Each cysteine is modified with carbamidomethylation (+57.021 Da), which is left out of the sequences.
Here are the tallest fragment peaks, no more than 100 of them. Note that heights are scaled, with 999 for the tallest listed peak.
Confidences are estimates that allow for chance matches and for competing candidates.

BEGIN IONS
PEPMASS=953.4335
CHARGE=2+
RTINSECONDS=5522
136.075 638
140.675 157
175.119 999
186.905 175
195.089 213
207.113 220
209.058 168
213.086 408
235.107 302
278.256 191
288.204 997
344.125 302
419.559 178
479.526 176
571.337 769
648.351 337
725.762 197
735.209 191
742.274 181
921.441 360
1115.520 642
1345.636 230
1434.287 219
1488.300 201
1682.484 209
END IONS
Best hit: YANPDMVGHTGDMAATVR
Estimated probability: 0.90
Close rivals: none close
PTMs: none | Formula: C79H124N24O27S2 | Error: +0.8 ppm | Peptide ends: one end was not made by the enzyme
Fragment annotation: y1+ (175.119) | y6+ (648.351) | y9+ (921.441) | y11+ (1115.520) | y13+ (1345.636) | b2+ (235.107) | a2+ (207.113) | int(GH) (195.089) | int(PD) (213.086) | int(PDM) (344.125) | immonium Y (136.075)

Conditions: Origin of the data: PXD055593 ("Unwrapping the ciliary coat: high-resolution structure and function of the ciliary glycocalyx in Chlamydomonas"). Sampled organism(s): Chlamydomonas reinhardtii. Recorded for this sample: strain: M32; genotype: wild type; material: isolated cilia. Protein digestion was performed with trypsin. Measured on Q Exactive HF (HCD).